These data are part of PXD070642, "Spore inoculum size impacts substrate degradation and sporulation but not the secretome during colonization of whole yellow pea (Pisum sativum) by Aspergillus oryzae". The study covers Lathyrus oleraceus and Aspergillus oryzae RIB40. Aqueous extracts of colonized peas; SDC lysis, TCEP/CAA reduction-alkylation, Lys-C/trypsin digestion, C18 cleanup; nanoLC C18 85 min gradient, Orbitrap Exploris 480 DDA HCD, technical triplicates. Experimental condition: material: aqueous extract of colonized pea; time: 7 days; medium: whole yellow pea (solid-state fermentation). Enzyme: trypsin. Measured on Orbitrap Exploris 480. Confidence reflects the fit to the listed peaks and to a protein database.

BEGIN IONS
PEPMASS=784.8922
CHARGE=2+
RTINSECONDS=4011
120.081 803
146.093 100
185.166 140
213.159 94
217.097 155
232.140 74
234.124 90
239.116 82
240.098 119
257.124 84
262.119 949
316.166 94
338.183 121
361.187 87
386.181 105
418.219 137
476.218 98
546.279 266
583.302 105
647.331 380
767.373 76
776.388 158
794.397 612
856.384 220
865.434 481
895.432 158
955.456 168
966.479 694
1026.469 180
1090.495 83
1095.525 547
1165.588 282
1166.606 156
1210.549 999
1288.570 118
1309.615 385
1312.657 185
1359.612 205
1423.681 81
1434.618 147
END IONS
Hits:
1. QQFPLVYDNVW(diox)K	unlikely
What each peak is:
y6 856.38
y7 955.46
y9 1165.59
y9(2+) 583.30
y10 1312.66
b2 257.12
y11-17 1423.68
b2-18 239.12
b2-17 240.10
b3-18 386.18
F immonium 120.08